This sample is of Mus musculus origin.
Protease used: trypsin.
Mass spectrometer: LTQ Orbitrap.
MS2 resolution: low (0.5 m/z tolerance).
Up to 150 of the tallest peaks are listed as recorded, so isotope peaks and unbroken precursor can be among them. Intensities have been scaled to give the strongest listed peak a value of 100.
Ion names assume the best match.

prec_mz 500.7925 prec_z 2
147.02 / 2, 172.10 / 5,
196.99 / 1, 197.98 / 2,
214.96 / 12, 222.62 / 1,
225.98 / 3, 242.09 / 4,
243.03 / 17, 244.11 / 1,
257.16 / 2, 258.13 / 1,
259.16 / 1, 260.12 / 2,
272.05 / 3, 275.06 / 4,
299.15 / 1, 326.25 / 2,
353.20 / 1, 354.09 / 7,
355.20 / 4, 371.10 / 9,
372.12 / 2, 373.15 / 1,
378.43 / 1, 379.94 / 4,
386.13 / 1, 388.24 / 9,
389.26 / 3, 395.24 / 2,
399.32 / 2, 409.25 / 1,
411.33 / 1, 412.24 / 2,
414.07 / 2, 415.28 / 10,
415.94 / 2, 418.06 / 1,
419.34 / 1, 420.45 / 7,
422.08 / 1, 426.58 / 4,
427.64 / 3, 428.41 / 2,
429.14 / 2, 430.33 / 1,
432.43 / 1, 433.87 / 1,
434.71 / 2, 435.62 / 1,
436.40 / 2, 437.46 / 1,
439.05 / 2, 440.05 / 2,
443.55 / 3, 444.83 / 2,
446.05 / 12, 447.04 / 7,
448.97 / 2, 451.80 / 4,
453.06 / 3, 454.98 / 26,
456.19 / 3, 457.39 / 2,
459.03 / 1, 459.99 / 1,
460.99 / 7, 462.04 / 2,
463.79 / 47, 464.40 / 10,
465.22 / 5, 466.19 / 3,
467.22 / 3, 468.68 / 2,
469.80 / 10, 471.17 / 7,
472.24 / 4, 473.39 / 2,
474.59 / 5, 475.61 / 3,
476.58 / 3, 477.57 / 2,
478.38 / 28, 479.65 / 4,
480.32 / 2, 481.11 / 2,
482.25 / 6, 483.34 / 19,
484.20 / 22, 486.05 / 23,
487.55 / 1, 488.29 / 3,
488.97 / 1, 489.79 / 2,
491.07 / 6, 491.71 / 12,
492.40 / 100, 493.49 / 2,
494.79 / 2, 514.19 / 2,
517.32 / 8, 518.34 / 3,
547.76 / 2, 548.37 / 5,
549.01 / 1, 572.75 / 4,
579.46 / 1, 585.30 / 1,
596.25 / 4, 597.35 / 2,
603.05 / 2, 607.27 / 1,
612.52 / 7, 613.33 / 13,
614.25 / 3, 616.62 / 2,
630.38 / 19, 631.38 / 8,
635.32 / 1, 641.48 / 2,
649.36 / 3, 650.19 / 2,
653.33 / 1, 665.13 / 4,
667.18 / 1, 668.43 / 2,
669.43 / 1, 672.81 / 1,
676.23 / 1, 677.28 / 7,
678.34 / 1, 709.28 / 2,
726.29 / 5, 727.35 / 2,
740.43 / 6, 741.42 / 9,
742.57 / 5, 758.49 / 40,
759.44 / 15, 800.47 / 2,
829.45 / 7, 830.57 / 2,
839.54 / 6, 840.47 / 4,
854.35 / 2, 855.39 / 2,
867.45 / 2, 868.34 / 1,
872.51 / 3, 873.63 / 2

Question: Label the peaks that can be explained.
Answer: 147.02 is y1, 388.24 is y3, 517.32 is y4, 630.38 is y5, 758.49 is y6, 829.45 is y7, 415.28 is y7²⁺, 172.10 is b1, 243.03 is b2, 371.10 is b3, 484.20 is b4, 726.29 is b6, 854.35 is b7, 257.16 is y2-H2O, 740.43 is y6-H2O, 741.42 is y6-NH3, 225.98 is b2-NH3, 354.09 is b3-NH3, 467.22 is b4-NH3, 596.25 is b5-NH3, 709.28 is b6-NH3, 214.96 is a2, 613.33 is b5 or y5-NH3, 491.71 is parent-H2O²⁺, 372.12 is b3 iso1, 389.26 is y3 iso1, 518.34 is y4 iso1, 597.35 is b5-NH3 iso1, 631.38 is y5 iso1, 727.35 is b6 iso1, 742.57 is y6-NH3 iso1, 759.44 is y6 iso1, 830.57 is y7 iso1

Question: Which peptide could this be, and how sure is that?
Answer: (cam)-NAQLELKK [probable, 85%]; alternatively anything else [unlikely, 15%]

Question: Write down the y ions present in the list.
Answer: y1, y3, y4, y5, y6 and y7.

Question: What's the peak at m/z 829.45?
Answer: The identity of the m/z 829.45 peak is y7: the last 7 residues (AQLELKK), charge 1+.

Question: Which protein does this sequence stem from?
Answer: DnaJ homolog subfamily C member 7 (Dnajc7, Q9QYI3), residues 369 to 376.

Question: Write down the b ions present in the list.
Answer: b1, b2, b3, b4, b6 and b7.